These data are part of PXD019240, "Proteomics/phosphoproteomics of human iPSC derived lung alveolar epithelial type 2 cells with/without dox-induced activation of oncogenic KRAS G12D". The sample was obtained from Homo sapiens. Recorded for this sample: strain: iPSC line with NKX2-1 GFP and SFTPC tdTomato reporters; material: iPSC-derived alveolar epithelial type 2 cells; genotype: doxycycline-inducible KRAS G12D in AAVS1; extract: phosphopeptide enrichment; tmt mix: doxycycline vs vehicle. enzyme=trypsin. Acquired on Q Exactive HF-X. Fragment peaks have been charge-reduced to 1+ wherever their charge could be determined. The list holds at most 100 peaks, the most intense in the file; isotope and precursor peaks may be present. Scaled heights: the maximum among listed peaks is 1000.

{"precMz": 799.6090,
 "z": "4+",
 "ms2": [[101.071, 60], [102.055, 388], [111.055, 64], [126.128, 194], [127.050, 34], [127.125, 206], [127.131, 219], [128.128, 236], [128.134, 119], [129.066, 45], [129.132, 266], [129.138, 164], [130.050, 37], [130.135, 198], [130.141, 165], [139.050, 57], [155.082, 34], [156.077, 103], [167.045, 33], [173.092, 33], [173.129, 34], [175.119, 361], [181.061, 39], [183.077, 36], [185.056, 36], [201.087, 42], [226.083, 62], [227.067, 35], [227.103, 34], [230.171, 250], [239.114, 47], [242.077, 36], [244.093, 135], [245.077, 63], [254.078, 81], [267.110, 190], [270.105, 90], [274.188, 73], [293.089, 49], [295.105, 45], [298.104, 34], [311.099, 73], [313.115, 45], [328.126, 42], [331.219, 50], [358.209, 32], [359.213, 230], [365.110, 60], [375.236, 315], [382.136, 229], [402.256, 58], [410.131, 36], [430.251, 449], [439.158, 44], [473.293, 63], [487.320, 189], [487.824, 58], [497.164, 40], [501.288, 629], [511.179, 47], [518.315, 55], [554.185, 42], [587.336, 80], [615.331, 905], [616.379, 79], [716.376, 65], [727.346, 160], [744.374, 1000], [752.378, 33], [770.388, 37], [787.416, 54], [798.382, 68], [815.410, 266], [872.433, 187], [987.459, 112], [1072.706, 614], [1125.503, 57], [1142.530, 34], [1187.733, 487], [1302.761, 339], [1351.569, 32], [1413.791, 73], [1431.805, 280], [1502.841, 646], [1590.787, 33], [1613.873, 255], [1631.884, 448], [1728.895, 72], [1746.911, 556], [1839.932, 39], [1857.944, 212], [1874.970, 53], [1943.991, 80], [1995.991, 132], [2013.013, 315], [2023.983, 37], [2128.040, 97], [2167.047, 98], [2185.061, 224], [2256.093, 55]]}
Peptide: (tmt)-EAANEAGDS(ph)S(ph)QDEAEDDVK(tmt)QITVR
Probability: 99%
Mods: a TMT 6/10/11-plex tag on the N-terminus, phosphorylation on S9, phosphorylation on S10 and a TMT 6/10/11-plex tag on K19
Mass error: +0.3 ppm
Share of listed intensity explained: 80%
Bonds covered: 21 of 23
Source protein: DNA-directed RNA polymerase III subunit RPC5 (POLR3E, Q9NVU0)
Taxon: Homo sapiens
Measured neutral mass: 3194.407 Da
Assignments: 175.119 = y(1), 274.188 = y(2), 375.236 = y(3), 616.379 = y(5), 487.320 = y(6)^2, 1072.706 = y(7), 1187.733 = y(8), 1302.761 = y(9), 1431.805 = y(10), 1502.841 = y(11), 1631.884 = y(12), 1746.911 = y(13), 1874.970 = y(14), 359.213 = b(1), 430.251 = b(2), 501.288 = b(3), 615.331 = b(4), 744.374 = b(5), 815.410 = b(6), 872.433 = b(7), 987.459 = b(8), 358.209 = y(3)-17, 1413.791 = y(10)-18, 1613.873 = y(12)-18, 1728.895 = y(13)-18, 1857.944 = y(14)-17, 1943.991 = y(15)-98, 727.346 = b(5)-17, 331.219 = a(1), 402.256 = a(2), 473.293 = a(3), 587.336 = a(4), 716.376 = a(5), 787.416 = a(6), 129.066 = int. AG, 173.092 = int. EA-28, 183.077 = int. EA-18, 201.087 = int. EA, 226.083 = int. NE-18, 227.067 = int. DE-18, 244.093 = int. NE, 245.077 = int. DE, 101.071 = immonium Q, 102.055 = immonium E, 230.171 = intact tag, 126.128 = tag reporter, 127.125 = tag reporter, 127.131 = tag reporter, 128.128 = tag reporter, 128.134 = tag reporter, 129.132 = tag reporter, 129.138 = tag reporter, 130.135 = tag reporter, 130.141 = tag reporter, 487.824 = y(6)^2 iso1